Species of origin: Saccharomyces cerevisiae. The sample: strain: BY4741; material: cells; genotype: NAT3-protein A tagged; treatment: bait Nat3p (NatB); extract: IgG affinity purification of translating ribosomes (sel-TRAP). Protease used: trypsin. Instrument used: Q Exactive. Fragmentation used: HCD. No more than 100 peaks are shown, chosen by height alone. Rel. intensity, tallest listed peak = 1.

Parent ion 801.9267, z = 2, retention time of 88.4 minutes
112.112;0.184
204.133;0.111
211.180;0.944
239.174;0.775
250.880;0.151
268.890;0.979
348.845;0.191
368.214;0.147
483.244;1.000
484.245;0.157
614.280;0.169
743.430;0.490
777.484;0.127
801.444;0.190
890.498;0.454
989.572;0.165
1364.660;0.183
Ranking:
  (+26)-VLEDMVFPTEIVGK (prob. 0.90)
Modifications: an acetaldehyde adduct on the N-terminus; Error: +0.9 ppm; Explained intensity: 72%; Bond coverage: 7 of 13; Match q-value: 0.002; Source protein: Small ribosomal subunit protein eS7B (RPS7B, P48164); Location: 125-138; Protein's organism: Saccharomyces cerevisiae; Measured neutral mass: 1601.839 Da; Order not fixed by the main ion series: V1-L2, P8-V12, G13-K14
Fragment ions: 204.133 (y2); 743.430 (y7); 890.498 (y8); 989.572 (y9); 1364.660 (y12); 239.174 (b2); 368.214 (b3); 483.244 (b4); 614.280 (b5); 211.180 (a2); 484.245 (b4 iso1)